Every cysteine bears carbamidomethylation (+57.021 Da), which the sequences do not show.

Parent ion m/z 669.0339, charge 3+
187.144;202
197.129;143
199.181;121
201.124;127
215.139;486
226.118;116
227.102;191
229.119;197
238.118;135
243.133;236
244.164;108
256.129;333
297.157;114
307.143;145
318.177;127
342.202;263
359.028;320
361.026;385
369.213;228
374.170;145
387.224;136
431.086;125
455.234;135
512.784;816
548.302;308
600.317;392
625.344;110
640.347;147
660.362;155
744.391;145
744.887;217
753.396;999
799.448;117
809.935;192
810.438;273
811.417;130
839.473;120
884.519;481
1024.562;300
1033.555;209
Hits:
1. ATTIIPEFVGHTIAVHNGK | probable, 90%
Modifications: none | Calculated mass: 2004.0793 Da | Intensity explained: 37% | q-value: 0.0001 | Precursor neutral mass: 2004.080 Da | Residues whose order the peaks leave open: A1-I4, P6-E7, F8-V9, G10-H11, T12-I13, A14-V15, N17-K19
What each peak is: 753.396 y14(2+), 256.129 b3-H2O, 810.438 y15(2+)+i, 369.213 b4-H2O, 744.887 y14-NH3(2+), 1033.555 y10, 809.935 y15(2+), 640.347 y12(2+), 374.170 int PEF, 744.391 y14-H2O(2+), 387.224 b4, 455.234 y4, 318.177 y3, 839.473 y8, 625.344 y6

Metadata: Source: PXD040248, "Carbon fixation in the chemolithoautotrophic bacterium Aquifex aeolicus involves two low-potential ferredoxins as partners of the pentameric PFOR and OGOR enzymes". In terms of species, the sample is from Aquifex aeolicus. Sample conditions: strain: VF5; material: cells; medium: SME mineral medium with thiosulfate under H2/CO2; time: late exponential phase; extract: total protein extract (5% SDS), S-Trap digestion. The proteins had been digested by trypsin. Instrument: Q Exactive (fragmentation by HCD).